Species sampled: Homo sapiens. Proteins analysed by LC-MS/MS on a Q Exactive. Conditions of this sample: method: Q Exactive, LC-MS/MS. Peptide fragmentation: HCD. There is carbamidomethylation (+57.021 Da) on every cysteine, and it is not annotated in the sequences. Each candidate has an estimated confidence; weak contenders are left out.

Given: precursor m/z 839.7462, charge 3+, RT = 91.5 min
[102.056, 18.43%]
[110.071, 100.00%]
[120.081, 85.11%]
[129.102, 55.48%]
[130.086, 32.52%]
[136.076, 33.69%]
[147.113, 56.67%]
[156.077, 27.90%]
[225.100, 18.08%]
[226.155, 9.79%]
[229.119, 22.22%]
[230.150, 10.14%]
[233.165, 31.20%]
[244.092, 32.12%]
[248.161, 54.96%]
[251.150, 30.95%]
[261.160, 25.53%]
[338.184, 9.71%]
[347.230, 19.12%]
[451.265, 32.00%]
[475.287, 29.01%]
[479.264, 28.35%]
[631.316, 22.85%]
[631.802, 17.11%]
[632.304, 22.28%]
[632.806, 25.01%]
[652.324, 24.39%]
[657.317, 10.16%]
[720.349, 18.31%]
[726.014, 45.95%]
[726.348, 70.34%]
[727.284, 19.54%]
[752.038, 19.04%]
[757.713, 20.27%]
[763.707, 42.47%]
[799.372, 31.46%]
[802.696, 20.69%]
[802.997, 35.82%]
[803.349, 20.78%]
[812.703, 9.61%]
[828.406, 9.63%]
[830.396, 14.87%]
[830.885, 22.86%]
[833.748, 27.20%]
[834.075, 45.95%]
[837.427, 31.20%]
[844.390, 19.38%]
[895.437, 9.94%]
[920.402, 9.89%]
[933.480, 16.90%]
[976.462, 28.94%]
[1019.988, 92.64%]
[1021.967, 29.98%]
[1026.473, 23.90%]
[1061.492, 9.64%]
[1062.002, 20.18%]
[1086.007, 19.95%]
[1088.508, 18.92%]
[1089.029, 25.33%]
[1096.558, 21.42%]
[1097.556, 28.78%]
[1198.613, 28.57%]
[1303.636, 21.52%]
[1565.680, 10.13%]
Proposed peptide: LDLHSYDLGIENRDATNDQVTK
Probability correct: 0.90
Calculated mass: 2516.2143 Da
Error: +1.0 ppm
Explained intensity: 60%
Bonds covered: 10 of 21
Source protein: Isocitrate dehydrogenase [NADP] cytoplasmic (IDH1, O75874)
Protein positions: 37-58
Organism: Homo sapiens
Neutral mass: 2516.217 Da
Stretches of unproven order: L1-D2, Y6-D7, L8-E11, N12-D18
Peak annotations: {"147.113": "y1", "248.161": "y2", "347.230": "y3", "475.287": "y4", "631.316": "y11(2+)", "837.427": "y15(2+)", "976.462": "y17(2+)", "1019.988": "y18(2+)", "1088.508": "y19(2+)", "726.014": "y19(3+)", "763.707": "y20(3+)", "229.119": "b2", "479.264": "b4", "844.390": "b7", "1021.967": "b18(2+)", "1086.007": "b19(2+)", "129.102": "y1-H2O", "130.086": "y1-NH3", "230.150": "y2-H2O", "828.406": "y15-H2O(2+)", "451.265": "a4", "833.748": "prec-H2O(3+)", "834.075": "prec-NH3(3+)", "225.100": "HS internal", "244.092": "EN internal", "251.150": "LH internal", "338.184": "LHS internal", "102.056": "imm E", "110.071": "imm H", "136.076": "imm Y", "726.348": "y19(3+)+i"}